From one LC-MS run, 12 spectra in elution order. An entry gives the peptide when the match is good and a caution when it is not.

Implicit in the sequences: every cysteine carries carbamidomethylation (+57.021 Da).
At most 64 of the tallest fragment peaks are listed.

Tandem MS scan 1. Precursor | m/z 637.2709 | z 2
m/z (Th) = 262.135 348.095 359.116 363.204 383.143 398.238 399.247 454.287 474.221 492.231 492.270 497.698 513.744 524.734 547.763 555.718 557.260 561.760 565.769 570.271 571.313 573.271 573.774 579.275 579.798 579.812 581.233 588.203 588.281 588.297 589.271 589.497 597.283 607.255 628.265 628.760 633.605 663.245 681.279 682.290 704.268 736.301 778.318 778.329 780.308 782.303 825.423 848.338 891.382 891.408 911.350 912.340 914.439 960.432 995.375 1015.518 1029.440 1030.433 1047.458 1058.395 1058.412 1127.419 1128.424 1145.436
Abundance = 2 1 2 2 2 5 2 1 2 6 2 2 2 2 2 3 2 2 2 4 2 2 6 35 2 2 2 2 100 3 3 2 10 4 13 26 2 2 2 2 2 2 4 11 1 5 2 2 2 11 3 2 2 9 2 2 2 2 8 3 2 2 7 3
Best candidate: KSS[Phospho]LGNDETDK (prob. 0.90); or KS[Phospho]SLGNDETDK (prob. 0.05)
Positional isomers that this scan does not fully resolve.
Protein match: Protein cordon-bleu (COBL, O75128)
Peak labels under the best match:
- 588.281: precursor-H3PO4 2+
- 628.760: precursor-NH3 2+
- 628.265: precursor-H2O 2+
- 891.408: y8
- 960.432: y9-H3PO4
- 1047.458: y10-H3PO4
- 1128.424: y10-NH3
- 492.231: y4
- 782.303: b7
- 398.238: b4-H3PO4
- 778.318: y7
- 607.255: y5
- 911.350: b8
- 1145.436: y10
- 474.221: y4-H2O
- 1058.412: y9
- 497.698: b9-H2O 2+
- 1029.440: b10-H3PO4
- 383.143: b7-NH3 2+
- 704.268: y6-NH3
- 262.135: y2
- 914.439: b9-H3PO4
- 995.375: b9-NH3
- 1127.419: b10

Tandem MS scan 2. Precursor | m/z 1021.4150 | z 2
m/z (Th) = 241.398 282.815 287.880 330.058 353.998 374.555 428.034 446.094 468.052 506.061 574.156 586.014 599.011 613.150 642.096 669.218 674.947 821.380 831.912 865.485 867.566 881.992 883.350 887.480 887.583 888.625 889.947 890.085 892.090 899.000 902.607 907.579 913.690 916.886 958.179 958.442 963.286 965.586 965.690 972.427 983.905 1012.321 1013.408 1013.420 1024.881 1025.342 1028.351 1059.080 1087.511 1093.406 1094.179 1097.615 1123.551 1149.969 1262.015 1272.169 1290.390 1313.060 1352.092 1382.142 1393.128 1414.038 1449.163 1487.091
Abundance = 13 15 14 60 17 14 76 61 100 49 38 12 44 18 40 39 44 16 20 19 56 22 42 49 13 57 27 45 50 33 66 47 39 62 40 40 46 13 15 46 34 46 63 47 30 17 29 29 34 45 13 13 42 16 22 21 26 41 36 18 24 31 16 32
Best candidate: T[Phospho]ESSPSEASQHSM[Oxidation]QSPQK (prob. 0.50); or another sequence or form (prob. 0.50)
Peak labels:
- 972.427: precursor-H3PO4 2+
- 958.442: y8
- 669.218: b6
- 821.380: y7

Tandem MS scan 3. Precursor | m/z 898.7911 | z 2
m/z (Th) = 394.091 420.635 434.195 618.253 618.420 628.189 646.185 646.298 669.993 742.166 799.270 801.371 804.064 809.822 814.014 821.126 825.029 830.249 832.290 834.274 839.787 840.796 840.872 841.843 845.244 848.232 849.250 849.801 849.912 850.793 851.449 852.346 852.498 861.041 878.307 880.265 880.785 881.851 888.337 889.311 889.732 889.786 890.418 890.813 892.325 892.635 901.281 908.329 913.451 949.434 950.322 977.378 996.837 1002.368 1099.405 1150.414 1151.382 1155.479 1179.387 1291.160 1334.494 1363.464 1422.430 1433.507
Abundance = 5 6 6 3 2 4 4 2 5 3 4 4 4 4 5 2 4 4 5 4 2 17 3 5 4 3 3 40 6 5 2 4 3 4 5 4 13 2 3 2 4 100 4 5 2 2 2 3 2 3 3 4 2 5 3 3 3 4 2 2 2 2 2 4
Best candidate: EHS[Phospho]PDSDAY[Phospho]NSGDDK (prob. 0.80); or EHS[Phospho]PDSDAYNS[Phospho]GDDK (prob. 0.05); or another sequence or form (prob. 0.15)
Positional isomers that this scan does not fully resolve.
Protein match: Zinc finger CCCH domain-containing protein 13 (ZC3H13, Q5T200)
Peak labels under the best match:
- 889.786: precursor-H2O 2+
- 849.801: precursor-H3PO4 2+
- 434.195: y4
- 878.307: y7
- 646.185: b5
- 830.249: b7-H2O
- 834.274: y14 2+
- 1151.382: y10
- 848.232: b7
- 901.281: b8-H2O
- 1363.464: y12

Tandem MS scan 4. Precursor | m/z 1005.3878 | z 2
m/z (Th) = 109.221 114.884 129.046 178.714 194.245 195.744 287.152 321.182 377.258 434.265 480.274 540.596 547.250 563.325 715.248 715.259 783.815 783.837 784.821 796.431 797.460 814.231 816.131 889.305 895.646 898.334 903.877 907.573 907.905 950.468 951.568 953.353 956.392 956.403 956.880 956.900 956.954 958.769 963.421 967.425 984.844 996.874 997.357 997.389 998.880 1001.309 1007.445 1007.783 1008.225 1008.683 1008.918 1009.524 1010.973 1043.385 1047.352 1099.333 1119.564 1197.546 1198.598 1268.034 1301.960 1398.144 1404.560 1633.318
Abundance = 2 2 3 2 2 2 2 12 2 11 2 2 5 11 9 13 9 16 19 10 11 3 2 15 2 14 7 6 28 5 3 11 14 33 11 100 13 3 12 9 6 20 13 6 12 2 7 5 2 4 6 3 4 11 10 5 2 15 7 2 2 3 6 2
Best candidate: DVDDGSGS[Phospho]PHS[Phospho]PHQLSSK (prob. 0.75); or DVDDGS[Phospho]GSPHS[Phospho]PHQLSSK (prob. 0.15)
Positional isomers that this scan does not fully resolve.
Protein match: Serine/threonine-protein kinase WNK1 (WNK1, Q9H4A3)
Peak labels under the best match:
- 996.874: precursor-NH3 2+
- 1197.546: y10
- 956.392: precursor-H3PO4 2+
- 898.334: y16 2+
- 321.182: y3
- 963.421: y8
- 434.265: y4
- 1047.352: b10
- 796.431: y7
- 715.248: b8-H3PO4
- 1404.560: y12-NH3

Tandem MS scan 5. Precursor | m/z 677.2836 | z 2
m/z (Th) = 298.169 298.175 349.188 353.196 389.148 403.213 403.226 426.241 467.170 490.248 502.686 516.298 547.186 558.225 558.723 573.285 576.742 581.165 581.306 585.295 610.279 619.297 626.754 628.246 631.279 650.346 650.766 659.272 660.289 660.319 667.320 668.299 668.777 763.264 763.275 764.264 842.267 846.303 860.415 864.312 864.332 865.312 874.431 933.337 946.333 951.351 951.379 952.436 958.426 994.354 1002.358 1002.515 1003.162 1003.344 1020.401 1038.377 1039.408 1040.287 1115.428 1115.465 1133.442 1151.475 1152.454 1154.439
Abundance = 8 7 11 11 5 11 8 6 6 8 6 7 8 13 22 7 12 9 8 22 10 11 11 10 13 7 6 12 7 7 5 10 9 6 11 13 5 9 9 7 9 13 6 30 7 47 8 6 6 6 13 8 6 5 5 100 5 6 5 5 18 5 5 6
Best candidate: TTISSTSEY[Phospho]ER (prob. 0.99)
Protein match: Transcription factor TFIIIB component B'' homolog (BDP1, A6H8Y1)
Peak labels:
- 1038.377: y8
- 951.351: y7
- 933.337: y7-H2O
- 1133.442: y9-H2O
- 626.754: y10 2+
- 403.213: b4
- 846.303: y6-H2O
- 668.777: precursor-NH3 2+
- 547.186: y3
- 490.248: b5
- 298.175: b3-H2O
- 573.285: b6-H2O
- 864.312: y6
- 660.319: b7-H2O
- 467.170: y7-H2O 2+
- 763.264: y5
- 1151.475: y9

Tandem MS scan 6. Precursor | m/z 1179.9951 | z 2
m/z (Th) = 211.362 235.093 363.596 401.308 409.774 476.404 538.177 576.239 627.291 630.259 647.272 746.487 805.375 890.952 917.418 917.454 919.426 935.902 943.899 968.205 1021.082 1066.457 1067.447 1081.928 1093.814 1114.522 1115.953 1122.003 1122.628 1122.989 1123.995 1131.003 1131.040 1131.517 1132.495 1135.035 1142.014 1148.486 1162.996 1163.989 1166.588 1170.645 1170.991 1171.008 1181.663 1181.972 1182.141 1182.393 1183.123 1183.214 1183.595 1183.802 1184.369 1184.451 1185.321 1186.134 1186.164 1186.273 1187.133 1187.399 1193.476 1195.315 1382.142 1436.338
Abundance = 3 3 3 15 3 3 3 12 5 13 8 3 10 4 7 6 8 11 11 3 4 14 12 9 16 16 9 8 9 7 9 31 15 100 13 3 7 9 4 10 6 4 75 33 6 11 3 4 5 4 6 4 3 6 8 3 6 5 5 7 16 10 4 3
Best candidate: EVMESAVGNSSGSGQNEES[Phospho]PRK (prob. 0.90)
Protein match: F-box only protein 28 (FBXO28, Q9NVF7)
Peak labels:
- 1170.991: precursor-H2O 2+
- 1131.003: precursor-H3PO4 2+
- 1193.476: y10-H2O
- 576.239: b5
- 1067.447: y8
- 935.902: y18 2+
- 1148.486: b12
- 647.272: b6
- 917.418: b9

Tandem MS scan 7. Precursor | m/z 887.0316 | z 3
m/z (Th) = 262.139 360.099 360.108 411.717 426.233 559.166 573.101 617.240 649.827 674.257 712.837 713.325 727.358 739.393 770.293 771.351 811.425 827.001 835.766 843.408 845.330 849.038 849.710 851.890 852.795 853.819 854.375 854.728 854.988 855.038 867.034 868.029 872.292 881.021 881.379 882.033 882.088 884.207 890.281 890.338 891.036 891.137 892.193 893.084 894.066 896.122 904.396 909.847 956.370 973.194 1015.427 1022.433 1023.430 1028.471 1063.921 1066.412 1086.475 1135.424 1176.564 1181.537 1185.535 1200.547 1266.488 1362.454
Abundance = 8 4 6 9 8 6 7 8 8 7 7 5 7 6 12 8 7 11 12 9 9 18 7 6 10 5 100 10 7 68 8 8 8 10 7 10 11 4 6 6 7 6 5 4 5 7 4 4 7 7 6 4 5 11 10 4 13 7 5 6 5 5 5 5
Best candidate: DDEEKPKIEDVGS[Phospho]DEEDDSGKDK (prob. 0.75); or DDEEKPKIEDVGSDEEDDS[Phospho]GKDK (prob. 0.15)
Positional isomers that this scan does not fully resolve.
Peak labels under the best match:
- 854.375: precursor-H3PO4 3+
- 881.021: precursor-H2O 3+
- 852.795: y15 2+
- 617.240: b5
- 262.139: y2
- 712.837: b13-H3PO4 2+
- 1135.424: b20 2+
- 1181.537: b10-H2O
- 360.108: b3
- 1023.430: y9 isotope
- 1022.433: y9

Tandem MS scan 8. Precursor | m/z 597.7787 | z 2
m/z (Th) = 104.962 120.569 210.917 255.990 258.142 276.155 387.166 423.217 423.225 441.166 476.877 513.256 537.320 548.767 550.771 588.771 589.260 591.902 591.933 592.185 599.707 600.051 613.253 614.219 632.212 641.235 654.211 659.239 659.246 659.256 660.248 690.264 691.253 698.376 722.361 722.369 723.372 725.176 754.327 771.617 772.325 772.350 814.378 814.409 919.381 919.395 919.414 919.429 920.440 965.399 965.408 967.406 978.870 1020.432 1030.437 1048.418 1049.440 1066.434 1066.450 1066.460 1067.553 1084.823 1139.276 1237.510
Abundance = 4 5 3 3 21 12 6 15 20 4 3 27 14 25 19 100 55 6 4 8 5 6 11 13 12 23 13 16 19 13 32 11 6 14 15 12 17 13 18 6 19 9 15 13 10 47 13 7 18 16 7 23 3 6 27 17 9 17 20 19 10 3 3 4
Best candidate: KTY[Phospho]GEIFEK (prob. 0.99)
Protein match: NADH dehydrogenase [ubiquinone] 1 subunit C2 (NDUFC2, O95298)
Peak labels:
- 588.771: precursor-H2O 2+
- 589.260: precursor-NH3 2+
- 919.395: b7
- 1030.437: b8-H2O
- 641.235: b5-H2O
- 258.142: y2-H2O
- 423.225: y3
- 1066.450: y8
- 659.246: b5
- 772.325: b6
- 754.327: b6-H2O
- 965.399: y7
- 722.369: y6
- 276.155: y2

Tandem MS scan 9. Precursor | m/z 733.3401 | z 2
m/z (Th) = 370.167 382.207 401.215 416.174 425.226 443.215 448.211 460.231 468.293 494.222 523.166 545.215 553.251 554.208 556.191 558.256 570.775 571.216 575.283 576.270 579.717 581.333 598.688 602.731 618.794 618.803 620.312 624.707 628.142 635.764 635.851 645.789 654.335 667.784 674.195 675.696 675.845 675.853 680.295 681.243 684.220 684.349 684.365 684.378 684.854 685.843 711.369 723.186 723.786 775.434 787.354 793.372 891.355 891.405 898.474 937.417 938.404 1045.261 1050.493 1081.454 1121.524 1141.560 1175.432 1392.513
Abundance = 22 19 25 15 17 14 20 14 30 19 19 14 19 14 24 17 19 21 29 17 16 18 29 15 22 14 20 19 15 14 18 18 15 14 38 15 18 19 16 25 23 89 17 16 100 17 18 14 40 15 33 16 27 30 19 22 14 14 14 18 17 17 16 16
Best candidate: SAGEALGSSGT[Phospho]PPVR (prob. 0.50); or SAGEALGSS[Phospho]GTPPVR (prob. 0.15); or SAGEALGS[Phospho]SGTPPVR (prob. 0.10); or another sequence or form (prob. 0.25)
Positional isomers that this scan does not fully resolve.
Peak labels under the best match:
- 684.854: precursor-H3PO4 2+ isotope
- 684.349: precursor-H3PO4 2+
- 468.293: y4
- 937.417: y9
- 645.789: y13-NH3 2+
- 1121.524: y11
- 793.372: y7
- 416.174: b5
- 1050.493: y10

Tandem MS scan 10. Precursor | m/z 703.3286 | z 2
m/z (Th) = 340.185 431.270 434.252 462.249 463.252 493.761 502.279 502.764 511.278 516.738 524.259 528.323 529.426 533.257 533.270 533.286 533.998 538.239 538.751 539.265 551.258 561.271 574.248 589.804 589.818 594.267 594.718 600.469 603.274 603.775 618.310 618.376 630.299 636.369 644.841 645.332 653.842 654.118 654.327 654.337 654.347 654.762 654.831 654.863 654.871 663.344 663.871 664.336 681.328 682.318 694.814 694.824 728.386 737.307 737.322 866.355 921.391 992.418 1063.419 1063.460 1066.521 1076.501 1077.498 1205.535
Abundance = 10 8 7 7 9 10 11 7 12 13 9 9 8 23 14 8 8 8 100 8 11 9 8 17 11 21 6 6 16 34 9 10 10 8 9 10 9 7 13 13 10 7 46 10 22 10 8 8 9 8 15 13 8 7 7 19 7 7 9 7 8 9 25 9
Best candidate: TVEPLEYY[Phospho]RR (prob. 0.75); or TVEPLEY[Phospho]YRR (prob. 0.25)
Positional isomers that this scan does not fully resolve.
Protein match: Exosome complex component RRP43 (EXOSC8, Q96B26)
Peak labels under the best match:
- 538.751: y7 2+
- 594.267: y8-H2O 2+
- 866.355: y5
- 603.274: y8 2+
- 694.814: precursor-NH3 2+
- 654.337: precursor-H3PO4 2+
- 340.185: int EPL
- 1205.535: y8
- 1076.501: y7
- 574.248: y3
- 737.307: y4

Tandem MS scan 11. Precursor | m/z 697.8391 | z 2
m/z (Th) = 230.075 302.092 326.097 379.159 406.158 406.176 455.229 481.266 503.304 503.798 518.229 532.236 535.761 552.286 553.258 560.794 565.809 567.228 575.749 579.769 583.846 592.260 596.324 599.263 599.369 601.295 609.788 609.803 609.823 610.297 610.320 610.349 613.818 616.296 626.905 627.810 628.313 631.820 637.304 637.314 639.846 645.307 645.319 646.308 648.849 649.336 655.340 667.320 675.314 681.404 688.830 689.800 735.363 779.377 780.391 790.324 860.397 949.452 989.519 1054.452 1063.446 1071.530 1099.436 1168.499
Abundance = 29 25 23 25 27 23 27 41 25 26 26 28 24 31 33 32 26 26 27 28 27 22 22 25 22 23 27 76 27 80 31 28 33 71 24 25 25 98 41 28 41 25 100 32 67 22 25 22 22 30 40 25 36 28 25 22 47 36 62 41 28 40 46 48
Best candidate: LLGGTRT[Phospho]PINDAS (prob. 0.55); or LLGGT[Phospho]RTPINDAS (prob. 0.40)
Positional isomers that this scan does not fully resolve.
Protein match: Solute carrier family 35 member F6 (SLC35F6, Q8N357)
Peak labels under the best match:
- 645.319: b12 2+
- 609.803: b11 2+
- 616.296: y6
- 648.849: precursor-H3PO4 2+
- 989.519: b9
- 1168.499: y11
- 1054.452: y9
- 688.830: precursor-H2O 2+
- 552.286: b10 2+
- 681.404: b7-H3PO4
- 779.377: b7
- 575.749: y11-H2O 2+
- 406.158: y4
- 503.304: b10-H3PO4 2+
- 599.263: y6-NH3
- 535.761: y11-H3PO4 2+
- 601.295: b11-NH3 2+
- 596.324: b12-H3PO4 2+

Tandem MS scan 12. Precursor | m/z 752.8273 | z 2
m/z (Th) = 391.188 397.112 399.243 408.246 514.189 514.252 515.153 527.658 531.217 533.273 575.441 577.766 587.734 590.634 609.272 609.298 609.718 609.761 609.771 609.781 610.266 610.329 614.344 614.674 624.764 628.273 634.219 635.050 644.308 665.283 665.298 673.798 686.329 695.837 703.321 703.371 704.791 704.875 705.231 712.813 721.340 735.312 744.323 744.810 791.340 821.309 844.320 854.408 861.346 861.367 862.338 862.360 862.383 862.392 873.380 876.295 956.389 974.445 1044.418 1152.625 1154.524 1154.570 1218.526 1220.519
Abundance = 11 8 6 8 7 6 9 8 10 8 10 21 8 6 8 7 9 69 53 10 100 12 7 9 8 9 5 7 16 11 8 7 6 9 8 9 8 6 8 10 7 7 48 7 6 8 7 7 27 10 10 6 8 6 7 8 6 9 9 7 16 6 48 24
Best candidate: TGQPM[Oxidation]INLY[Phospho]TDR (prob. 0.98)
Protein match: RNA-binding protein FUS (FUS, P35637)
Peak labels:
- 610.266: y9 2+ isotope
- 609.761: y9 2+
- 744.323: precursor-NH3 2+
- 1218.526: y9
- 861.346: y6
- 577.766: y9-CH4SO 2+
- 1154.524: y9-CH4SO
- 644.308: b6
- 391.188: y3
- 665.283: y10-NH3 2+
- 531.217: b5
- 974.445: y7
- 673.798: y10 2+
- 844.320: y6-NH3
- 854.408: b8-NH3
- 514.189: b5-NH3
- 634.219: y4

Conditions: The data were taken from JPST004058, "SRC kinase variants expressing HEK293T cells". Species sampled: Homo sapiens. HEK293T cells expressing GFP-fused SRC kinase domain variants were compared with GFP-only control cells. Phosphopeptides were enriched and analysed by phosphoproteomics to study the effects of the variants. Sample details: strain: HEK293T; material: cell lysate; extract: TiO2 phosphopeptide enrichment. Cleaved with trypsin.